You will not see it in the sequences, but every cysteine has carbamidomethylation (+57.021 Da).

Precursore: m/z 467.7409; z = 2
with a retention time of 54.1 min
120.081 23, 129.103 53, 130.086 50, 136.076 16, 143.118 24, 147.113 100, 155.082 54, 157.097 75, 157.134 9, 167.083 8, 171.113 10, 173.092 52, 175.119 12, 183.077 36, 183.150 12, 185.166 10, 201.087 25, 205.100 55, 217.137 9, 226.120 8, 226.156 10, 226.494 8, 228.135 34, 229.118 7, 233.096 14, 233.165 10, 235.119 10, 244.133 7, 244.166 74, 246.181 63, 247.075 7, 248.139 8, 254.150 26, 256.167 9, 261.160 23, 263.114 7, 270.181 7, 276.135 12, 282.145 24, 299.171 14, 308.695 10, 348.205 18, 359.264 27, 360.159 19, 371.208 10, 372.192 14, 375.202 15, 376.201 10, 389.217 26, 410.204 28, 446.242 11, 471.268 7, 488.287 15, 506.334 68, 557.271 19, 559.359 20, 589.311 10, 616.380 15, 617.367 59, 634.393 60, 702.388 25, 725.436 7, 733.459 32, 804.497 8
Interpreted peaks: 129.103 y1-H2O; 130.086 y1-NH3; 147.113 y1; 205.100 a2; 226.156 y2-H2O; 233.096 b2; 244.166 y2; 360.159 internal MID; 702.388 y6
Interpretation: TMIDMVPK
Assignment confidence: fairly confident, 95%
Modified residues: none
Elemental formula: C40H71N9O12S2
Mass error: +0.9 ppm
Bond coverage: 3 of 7
Order not fixed by the main ion series: T1-M2, I3-V6
Likely interfering peptide: EAVQFLVK, 2+, precursor 467.27. Ions: 201.087 b2; 246.181 y2; 359.264 y3; 506.334 y4; 634.393 y5; 733.459 y6; 804.497 y7

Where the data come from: This sample is of Sporothrix sp. origin. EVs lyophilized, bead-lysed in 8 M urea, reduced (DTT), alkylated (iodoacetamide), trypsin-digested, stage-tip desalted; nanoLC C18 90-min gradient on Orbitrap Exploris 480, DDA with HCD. Digested with trypsin. Spectra were recorded on Orbitrap Exploris 480 using HCD fragmentation.